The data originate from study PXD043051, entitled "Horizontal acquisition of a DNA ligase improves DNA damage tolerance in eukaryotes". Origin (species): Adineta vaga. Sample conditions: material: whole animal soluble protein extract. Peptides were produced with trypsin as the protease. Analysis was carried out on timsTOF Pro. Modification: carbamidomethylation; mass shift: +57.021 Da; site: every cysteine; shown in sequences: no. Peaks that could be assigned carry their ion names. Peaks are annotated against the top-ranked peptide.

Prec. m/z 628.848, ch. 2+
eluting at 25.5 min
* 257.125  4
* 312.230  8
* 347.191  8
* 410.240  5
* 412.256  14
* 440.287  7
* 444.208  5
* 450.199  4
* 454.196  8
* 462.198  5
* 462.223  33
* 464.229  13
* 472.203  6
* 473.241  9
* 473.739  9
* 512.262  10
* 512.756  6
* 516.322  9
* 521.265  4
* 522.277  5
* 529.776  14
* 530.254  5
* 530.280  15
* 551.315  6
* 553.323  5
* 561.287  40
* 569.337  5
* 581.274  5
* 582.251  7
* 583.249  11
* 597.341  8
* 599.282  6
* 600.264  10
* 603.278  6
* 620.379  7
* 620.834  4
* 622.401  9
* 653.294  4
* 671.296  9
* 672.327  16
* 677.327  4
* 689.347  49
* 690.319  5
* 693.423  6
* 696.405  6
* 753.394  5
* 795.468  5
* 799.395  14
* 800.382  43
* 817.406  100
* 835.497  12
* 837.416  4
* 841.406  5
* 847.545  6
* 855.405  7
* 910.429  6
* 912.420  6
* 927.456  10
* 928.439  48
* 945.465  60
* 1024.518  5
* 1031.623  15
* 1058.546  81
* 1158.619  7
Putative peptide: not identified